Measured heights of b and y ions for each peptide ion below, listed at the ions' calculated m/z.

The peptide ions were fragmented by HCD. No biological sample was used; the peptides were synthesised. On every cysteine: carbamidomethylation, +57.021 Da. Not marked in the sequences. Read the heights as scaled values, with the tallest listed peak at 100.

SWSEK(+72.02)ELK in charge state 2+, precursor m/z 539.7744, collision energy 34
147.113 = 12 (y1+)
260.197 = 11 (y2+)
274.119 = 29 (b2+)
361.151 = 1 (b3+)
389.239 = 7 (y3+)
589.356 = 15 (y4+)
718.398 = 12 (y5+)
805.430 = 100 (y6+)
991.509 = 1 (y7+)

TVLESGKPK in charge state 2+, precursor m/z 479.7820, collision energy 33
147.113 = 9 (y1+)
201.123 = 7 (b2+)
244.166 = 1 (y2+)
314.207 = 7 (b3+)
443.250 = 1 (b4+)
530.282 = 1 (b5+)
587.304 = 1 (b6+)
645.357 = 100 (y6+)
715.398 = 4 (b7+)
758.441 = 42 (y7+)

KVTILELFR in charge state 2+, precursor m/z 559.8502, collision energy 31
175.119 = 25 (y1+)
228.171 = 10 (b2+)
322.187 = 3 (y2+)
329.218 = 5 (b3+)
339.203 = 1 (y5++)
399.260 = 1 (b7++)
435.271 = 9 (y3+)
442.302 = 5 (b4+)
495.803 = 1 (y8++)
555.386 = 1 (b5+)
564.314 = 14 (y4+)
677.398 = 33 (y5+)
684.429 = 1 (b6+)
790.482 = 18 (y6+)
797.513 = 1 (b7+)
891.530 = 100 (y7+)
944.582 = 1 (b8+)
990.598 = 35 (y8+)

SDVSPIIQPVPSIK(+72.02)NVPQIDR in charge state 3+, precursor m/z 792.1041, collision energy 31
175.119 = 32 (y1+)
203.066 = 11 (b2+)
266.148 = 1 (y4++)
290.146 = 12 (y2+)
302.135 = 22 (b3+)
314.674 = 15 (y5++)
389.167 = 19 (b4+)
403.230 = 4 (y3+)
421.230 = 5 (y7++)
486.219 = 9 (b5+)
521.288 = 4 (y8++)
531.289 = 6 (y4+)
577.830 = 3 (y9++)
599.304 = 18 (b6+)
621.346 = 1 (y10++)
628.341 = 100 (y5+)
669.872 = 40 (y11++)
712.388 = 18 (b7+)
719.407 = 2 (y12++)
727.410 = 15 (y6+)
767.430 = 1 (b14++)
767.933 = 4 (y13++)
831.962 = 2 (y14++)
840.446 = 16 (b8+)
841.453 = 38 (y7+)
922.512 = 1 (b17++)
937.499 = 2 (b9+)
986.541 = 1 (b18++)
993.573 = 1 (y17++)
1036.567 = 6 (b10+)
1041.569 = 20 (y8+)
1100.597 = 1 (b20++)
1154.653 = 3 (y9+)
1220.652 = 1 (b12+)
1241.685 = 4 (y10+)
1333.736 = 1 (b13+)
1338.738 = 46 (y11+)
1534.859 = 7 (y13+)